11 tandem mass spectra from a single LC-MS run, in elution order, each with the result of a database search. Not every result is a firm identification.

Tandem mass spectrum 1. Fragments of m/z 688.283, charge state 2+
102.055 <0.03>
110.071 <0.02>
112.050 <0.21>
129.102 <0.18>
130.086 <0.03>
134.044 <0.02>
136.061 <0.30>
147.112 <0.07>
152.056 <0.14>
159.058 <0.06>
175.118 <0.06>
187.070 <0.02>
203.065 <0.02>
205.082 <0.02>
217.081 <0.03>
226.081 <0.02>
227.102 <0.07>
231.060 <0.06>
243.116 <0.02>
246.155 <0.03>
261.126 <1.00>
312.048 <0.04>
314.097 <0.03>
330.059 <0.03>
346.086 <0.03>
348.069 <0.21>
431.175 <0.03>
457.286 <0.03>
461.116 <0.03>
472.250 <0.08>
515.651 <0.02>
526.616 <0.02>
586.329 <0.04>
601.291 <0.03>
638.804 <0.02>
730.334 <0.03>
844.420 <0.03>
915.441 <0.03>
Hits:
- DDDDAEEEGPKR | 90%
Mods: none; Calculated monoisotopic mass: 1374.5535 Da; Backbone bonds with an ion: 7 of 11
Annotated peaks: [(175.118, "y1+"), (231.060, "b2+"), (586.329, "y5+"), (102.055, "immonium E"), (457.286, "y4+"), (915.441, "y8+"), (461.116, "b4+"), (844.420, "y7+"), (346.086, "b3+"), (203.065, "a2+")]

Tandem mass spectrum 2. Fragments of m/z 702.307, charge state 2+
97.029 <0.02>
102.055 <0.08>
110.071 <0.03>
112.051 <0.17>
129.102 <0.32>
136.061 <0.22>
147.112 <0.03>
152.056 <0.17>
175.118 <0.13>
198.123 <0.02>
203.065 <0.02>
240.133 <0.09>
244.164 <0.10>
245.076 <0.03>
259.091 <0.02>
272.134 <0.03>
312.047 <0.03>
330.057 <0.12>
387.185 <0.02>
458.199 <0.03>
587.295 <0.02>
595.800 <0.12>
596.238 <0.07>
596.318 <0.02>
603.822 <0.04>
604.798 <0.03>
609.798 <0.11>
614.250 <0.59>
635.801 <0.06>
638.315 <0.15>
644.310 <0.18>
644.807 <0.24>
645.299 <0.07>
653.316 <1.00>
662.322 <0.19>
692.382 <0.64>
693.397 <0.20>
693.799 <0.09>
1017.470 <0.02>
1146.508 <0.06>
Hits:
- DRGESS[Phospho]PPHSVR | 85%
Mods: phosphorylation on S6; Calculated monoisotopic mass: 1402.5991 Da; Backbone bonds with an ion: 4 of 11
Annotated peaks: [(653.316, "parent-H3PO4++"), (692.382, "y6+"), (614.250, "b6-H3PO4+"), (175.118, "y1+"), (595.800, "y11-H3PO4++"), (693.799, "parent-NH3++"), (102.055, "immonium E"), (458.199, "b4+"), (110.071, "immonium H"), (272.134, "b2+")]

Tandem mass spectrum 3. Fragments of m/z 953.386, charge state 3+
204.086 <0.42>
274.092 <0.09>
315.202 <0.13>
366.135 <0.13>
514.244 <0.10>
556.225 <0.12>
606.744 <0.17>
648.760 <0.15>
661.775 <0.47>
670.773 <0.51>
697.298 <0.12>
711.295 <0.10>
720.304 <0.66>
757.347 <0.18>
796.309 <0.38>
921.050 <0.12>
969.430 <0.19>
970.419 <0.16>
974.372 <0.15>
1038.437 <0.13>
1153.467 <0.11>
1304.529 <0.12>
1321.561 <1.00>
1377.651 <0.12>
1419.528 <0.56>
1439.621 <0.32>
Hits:
- RGGGDEESGEHTQVPADS[Phospho]PDSHEEQK | 90%
Mods: phosphorylation on S18; Calculated monoisotopic mass: 2857.1424 Da; Backbone bonds with an ion: 7 of 25
Annotated peaks: [(1321.561, "y12-H3PO4+"), (720.304, "b14++"), (1419.528, "y12+"), (670.773, "b13++"), (661.775, "b13-H2O++"), (1439.621, "b14+"), (969.430, "y8+"), (757.347, "y6+"), (606.744, "b12++"), (974.372, "b10+"), (1038.437, "y9-H3PO4+"), (556.225, "b11++"), (1153.467, "y10-H3PO4+"), (711.295, "b14-H2O++")]

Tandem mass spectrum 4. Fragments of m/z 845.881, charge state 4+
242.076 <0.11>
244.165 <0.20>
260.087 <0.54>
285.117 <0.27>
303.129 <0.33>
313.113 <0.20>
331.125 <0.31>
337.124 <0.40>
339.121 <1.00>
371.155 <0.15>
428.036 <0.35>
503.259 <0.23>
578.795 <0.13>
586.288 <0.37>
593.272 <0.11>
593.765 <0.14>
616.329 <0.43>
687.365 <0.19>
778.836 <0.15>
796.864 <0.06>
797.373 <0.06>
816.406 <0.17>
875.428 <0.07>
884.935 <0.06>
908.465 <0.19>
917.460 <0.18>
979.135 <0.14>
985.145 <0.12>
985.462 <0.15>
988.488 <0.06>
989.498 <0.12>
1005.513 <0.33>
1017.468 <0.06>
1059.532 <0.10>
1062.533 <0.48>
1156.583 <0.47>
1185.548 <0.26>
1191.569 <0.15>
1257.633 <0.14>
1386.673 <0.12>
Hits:
- SDGAPASDSKPGSS[Phospho]EAAPSSKETPAATEAPSSTPK | 20%
- SDGAPASDSKPGS[Phospho]SEAAPSSKETPAATEAPSSTPK | 15%
- SDGAPAS[Phospho]DSKPGSSEAAPSSKETPAATEAPSSTPK | 15%
- SDGAPASDSKPGSSEAAPS[Phospho]SKETPAATEAPSSTPK | 15%
The doubt is over which residue is modified.
Annotated peaks, assuming the first: [(260.087, "b3+"), (1156.583, "y12+"), (616.329, "y6+"), (303.129, "a4+"), (331.125, "b4+"), (313.113, "b4-H2O+"), (244.165, "y2+"), (687.365, "y7+"), (917.460, "y9+"), (816.406, "y8+"), (371.155, "int. PASD"), (1257.633, "y13+"), (578.795, "y12++"), (1386.673, "y14+"), (242.076, "b3-H2O+"), (1059.532, "y11+"), (988.488, "y10+"), (1017.468, "y31+++"), (884.935, "y18-NH3++")]

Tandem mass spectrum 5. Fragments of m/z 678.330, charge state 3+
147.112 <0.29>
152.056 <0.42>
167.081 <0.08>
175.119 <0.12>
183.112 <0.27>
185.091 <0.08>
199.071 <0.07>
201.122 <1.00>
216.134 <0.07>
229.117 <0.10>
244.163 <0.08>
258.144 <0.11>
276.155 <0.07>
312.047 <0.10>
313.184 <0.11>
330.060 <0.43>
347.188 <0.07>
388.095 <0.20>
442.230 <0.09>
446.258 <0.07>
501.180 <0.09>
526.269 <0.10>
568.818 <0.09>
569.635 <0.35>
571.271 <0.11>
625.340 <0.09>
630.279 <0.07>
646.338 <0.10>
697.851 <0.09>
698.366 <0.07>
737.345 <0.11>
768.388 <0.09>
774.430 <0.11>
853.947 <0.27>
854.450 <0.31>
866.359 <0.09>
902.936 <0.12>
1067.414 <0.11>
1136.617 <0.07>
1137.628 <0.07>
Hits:
- EVPSKEEPS[Phospho]PVKAEVAEK | 90%
Mods: phosphorylation on S9; Calculated monoisotopic mass: 2031.9766 Da; Backbone bonds with an ion: 7 of 17
Annotated peaks: [(201.122, "a2+"), (854.450, "y16-H3PO4++ 13C"), (147.112, "y1+"), (853.947, "y16-H3PO4++"), (902.936, "y16++"), (774.430, "y7+"), (571.271, "int. PSKEE"), (258.144, "y2-H2O+"), (313.184, "int. PSK"), (646.338, "y6+"), (229.117, "b2+"), (697.851, "y13-H3PO4++"), (442.230, "int. PSKE"), (568.818, "y11-H3PO4++"), (167.081, "int. PS-H2O"), (185.091, "int. PS"), (1137.628, "y11-H3PO4+ 13C"), (630.279, "b11++"), (347.188, "y3+"), (1136.617, "y11-H3PO4+"), (276.155, "y2+"), (446.258, "y4+"), (216.134, "int. SK")]

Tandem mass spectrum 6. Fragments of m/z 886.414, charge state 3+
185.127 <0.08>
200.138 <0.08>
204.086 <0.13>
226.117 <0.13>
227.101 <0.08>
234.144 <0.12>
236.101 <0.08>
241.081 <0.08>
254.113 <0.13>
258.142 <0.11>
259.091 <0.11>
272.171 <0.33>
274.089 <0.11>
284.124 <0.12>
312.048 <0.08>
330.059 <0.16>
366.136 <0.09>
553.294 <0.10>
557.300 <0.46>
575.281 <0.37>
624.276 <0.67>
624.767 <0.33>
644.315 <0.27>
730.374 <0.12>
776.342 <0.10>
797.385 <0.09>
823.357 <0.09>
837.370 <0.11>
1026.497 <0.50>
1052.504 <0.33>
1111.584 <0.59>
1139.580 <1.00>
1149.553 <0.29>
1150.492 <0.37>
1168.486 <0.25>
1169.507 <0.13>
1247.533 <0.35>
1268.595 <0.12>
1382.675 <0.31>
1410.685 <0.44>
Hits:
- ATASPRPSSGNIPSSPPASGGGS[Phospho]PTSPR | 85%
Mods: phosphorylation on S23; Calculated monoisotopic mass: 2656.2242 Da; Backbone bonds with an ion: 6 of 27
Annotated peaks: [(1139.580, "b12+"), (624.276, "y13++"), (1111.584, "a12+"), (1026.497, "b11+"), (557.300, "y5+"), (1410.685, "b15+"), (575.281, "y13-H3PO4++"), (1150.492, "y12+"), (1247.533, "y13+"), (1052.504, "y12-H3PO4+"), (272.171, "y2+"), (1149.553, "y13-H3PO4+"), (226.117, "b3-H2O+"), (797.385, "y9-H3PO4+")]

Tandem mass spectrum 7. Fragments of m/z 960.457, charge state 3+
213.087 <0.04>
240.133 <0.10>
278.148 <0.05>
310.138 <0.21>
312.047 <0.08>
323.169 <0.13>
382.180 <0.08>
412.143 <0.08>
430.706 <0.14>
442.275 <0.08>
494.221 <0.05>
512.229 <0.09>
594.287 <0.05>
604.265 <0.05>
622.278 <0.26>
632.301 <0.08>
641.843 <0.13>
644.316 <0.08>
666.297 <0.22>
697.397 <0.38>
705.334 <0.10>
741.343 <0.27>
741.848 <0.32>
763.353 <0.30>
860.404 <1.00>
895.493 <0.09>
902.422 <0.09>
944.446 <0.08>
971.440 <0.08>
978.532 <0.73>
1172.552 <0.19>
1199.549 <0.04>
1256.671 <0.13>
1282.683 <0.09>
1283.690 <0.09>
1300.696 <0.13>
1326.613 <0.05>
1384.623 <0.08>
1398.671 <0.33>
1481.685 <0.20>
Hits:
- RATLGPTPTT[Phospho]PPQPPDPSQPPPGPMQH | 90%
Mods: phosphorylation on T10; Calculated monoisotopic mass: 2878.3473 Da; Backbone bonds with an ion: 12 of 26
Annotated peaks: [(860.404, "y8+"), (978.532, "b10-H3PO4+"), (697.397, "b7+"), (1398.671, "b13+"), (741.848, "y14++ 13C"), (763.353, "y7+"), (741.343, "y14++"), (622.278, "int. PPDPSQ"), (666.297, "y6+"), (310.138, "int. PPD"), (1481.685, "y14+"), (1172.552, "y11+"), (430.706, "y8++"), (1300.696, "b13-H3PO4+"), (323.169, "int. PPQ"), (512.229, "y4+"), (895.493, "b9+"), (902.422, "y17++"), (1384.623, "y13+"), (442.275, "b4+"), (971.440, "y9-NH3+"), (632.301, "int. PPQPPD"), (382.180, "y7++"), (494.221, "int. PPDPS"), (1326.613, "y25++"), (213.087, "int. PD")]

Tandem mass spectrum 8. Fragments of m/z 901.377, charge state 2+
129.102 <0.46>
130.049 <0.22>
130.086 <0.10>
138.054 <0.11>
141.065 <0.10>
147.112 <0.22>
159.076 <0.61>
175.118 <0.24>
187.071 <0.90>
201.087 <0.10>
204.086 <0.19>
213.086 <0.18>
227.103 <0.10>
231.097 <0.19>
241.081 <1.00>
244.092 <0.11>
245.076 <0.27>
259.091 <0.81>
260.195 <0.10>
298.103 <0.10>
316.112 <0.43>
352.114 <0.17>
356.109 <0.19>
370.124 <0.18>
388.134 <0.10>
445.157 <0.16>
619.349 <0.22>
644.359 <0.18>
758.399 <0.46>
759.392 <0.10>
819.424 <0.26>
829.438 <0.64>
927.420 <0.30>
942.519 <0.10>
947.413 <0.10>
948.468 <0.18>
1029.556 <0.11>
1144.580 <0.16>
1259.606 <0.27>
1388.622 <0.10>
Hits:
- DAEEDDSLANSS[Phospho]DLLK | 50%
- DAEEDDSLANS[Phospho]SDLLK | 40%
The doubt is over which residue is modified.
Annotated peaks, assuming the first: [(241.081, "int. EE-H2O"), (187.071, "b2+"), (259.091, "int. EE"), (829.438, "y8-H3PO4+"), (159.076, "a2+"), (129.102, "y1-H2O+"), (758.399, "y7-H3PO4+"), (316.112, "b3+"), (927.420, "y8+"), (1259.606, "y12-H3PO4+"), (245.076, "int. ED"), (147.112, "y1+"), (231.097, "int. EE-CO"), (644.359, "y6-H3PO4+"), (1144.580, "y11-H3PO4+"), (445.157, "b4+"), (1029.556, "y10-H3PO4+"), (942.519, "y9-H3PO4+"), (130.086, "y1-NH3+"), (298.103, "b3-H2O+"), (260.195, "y2+"), (201.087, "int. AE")]

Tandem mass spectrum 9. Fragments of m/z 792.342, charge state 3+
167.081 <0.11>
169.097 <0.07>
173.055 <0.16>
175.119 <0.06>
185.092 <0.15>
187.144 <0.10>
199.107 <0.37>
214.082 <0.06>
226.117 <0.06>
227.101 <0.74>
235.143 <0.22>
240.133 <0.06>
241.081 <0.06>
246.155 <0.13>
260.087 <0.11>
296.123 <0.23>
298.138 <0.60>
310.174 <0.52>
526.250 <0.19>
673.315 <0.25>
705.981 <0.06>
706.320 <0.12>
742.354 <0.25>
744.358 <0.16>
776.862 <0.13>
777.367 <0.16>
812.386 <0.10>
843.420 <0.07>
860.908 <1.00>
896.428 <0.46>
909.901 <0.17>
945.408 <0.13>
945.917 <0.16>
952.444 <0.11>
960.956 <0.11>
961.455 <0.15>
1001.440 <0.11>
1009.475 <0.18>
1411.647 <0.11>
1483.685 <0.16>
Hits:
- DGSPEAPAS[Phospho]PEREEVAFSEYK | 99%
Mods: phosphorylation on S9; Calculated monoisotopic mass: 2374.0002 Da; Backbone bonds with an ion: 10 of 20
Annotated peaks: [(860.908, "y15-H3PO4++"), (227.101, "int. PE"), (298.138, "int. PEA"), (310.174, "y2+"), (896.428, "y16-H3PO4++"), (199.107, "int. PE-CO"), (742.354, "y12++"), (673.315, "y5+"), (526.250, "y4+"), (1009.475, "y18-H3PO4++"), (909.901, "y15++"), (945.917, "y16++ 13C"), (777.367, "y13-H3PO4++ 13C"), (744.358, "y6+"), (173.055, "b2+"), (1483.685, "y12+"), (961.455, "y17-H3PO4++ 13C"), (185.092, "int. SP"), (945.408, "y16++"), (776.862, "y13-H3PO4++"), (706.320, "y18+++ 13C"), (960.956, "y17-H3PO4++"), (167.081, "int. SP-H2O"), (260.087, "b3+"), (812.386, "y14-H3PO4++"), (169.097, "int. AP"), (843.420, "y7+"), (705.981, "y18+++"), (240.133, "int. APA")]

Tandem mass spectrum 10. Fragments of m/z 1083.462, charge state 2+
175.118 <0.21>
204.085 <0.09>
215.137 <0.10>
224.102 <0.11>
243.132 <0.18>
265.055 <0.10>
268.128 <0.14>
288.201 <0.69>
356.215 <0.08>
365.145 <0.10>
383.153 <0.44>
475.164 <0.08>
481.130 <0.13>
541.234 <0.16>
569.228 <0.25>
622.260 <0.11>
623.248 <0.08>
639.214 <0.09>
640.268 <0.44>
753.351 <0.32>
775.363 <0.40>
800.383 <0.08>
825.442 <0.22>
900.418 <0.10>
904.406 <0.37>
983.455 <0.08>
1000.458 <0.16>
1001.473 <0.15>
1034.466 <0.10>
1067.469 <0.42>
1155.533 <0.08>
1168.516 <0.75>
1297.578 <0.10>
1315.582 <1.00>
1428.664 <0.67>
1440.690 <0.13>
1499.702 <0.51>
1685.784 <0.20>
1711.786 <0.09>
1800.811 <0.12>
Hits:
- S[Phospho]PTDWALFTYEGNSNDIR | 98%
Mods: phosphorylation on S1; Calculated monoisotopic mass: 2164.9103 Da; Backbone bonds with an ion: 12 of 17
Annotated peaks: [(1315.582, "y11+"), (1168.516, "y10+"), (288.201, "y2+"), (1428.664, "y12+"), (1499.702, "y13+"), (640.268, "b6-H3PO4+"), (383.153, "b4-H3PO4+"), (1067.469, "y9+"), (775.363, "y7+"), (904.406, "y8+"), (753.351, "b7-H3PO4+"), (569.228, "b5-H3PO4+"), (175.118, "y1+"), (1685.784, "y14+"), (1001.473, "b9-H3PO4+"), (268.128, "b3-H3PO4+"), (481.130, "b4+"), (1800.811, "y15+"), (265.055, "b2+"), (1034.466, "parent-H3PO4++"), (900.418, "b8-H3PO4+"), (1297.578, "y11-H2O+")]

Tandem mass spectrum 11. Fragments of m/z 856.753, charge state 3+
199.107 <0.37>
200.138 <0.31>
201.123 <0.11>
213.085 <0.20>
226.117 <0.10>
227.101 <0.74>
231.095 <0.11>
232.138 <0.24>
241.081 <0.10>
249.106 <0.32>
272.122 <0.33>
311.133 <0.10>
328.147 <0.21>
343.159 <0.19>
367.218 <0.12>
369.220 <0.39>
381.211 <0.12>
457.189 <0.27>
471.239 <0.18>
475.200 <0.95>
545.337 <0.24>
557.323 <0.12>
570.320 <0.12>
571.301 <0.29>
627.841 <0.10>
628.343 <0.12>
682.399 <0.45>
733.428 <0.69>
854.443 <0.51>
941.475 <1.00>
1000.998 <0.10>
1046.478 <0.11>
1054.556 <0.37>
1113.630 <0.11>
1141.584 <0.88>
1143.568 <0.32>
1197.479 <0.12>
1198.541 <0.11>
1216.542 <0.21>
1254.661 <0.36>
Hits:
- DGVAKVS[Phospho]FEDSVISLSGDHSIIGR | 80%
- DGVAKVSFEDS[Phospho]VISLSGDHSIIGR | 10%
The doubt is over which residue is modified.
Annotated peaks, assuming the first: [(941.475, "y9+"), (1141.584, "y11+"), (854.443, "y8+"), (682.399, "y6+"), (1054.556, "y10+"), (1254.661, "y12+"), (272.122, "b3+"), (200.138, "int. AK"), (571.301, "y11++"), (232.138, "y2+"), (545.337, "y5+"), (343.159, "b4+"), (471.239, "y9++"), (1197.479, "b11-H2O+"), (570.320, "b6+"), (628.343, "y12++ 13C"), (201.123, "int. IS"), (627.841, "y12++")]

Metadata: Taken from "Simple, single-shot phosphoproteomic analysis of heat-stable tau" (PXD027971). Organisms in this study: Macaca mulatta and Rattus norvegicus. Proteins were proteolysed with trypsin. Run on Q Exactive.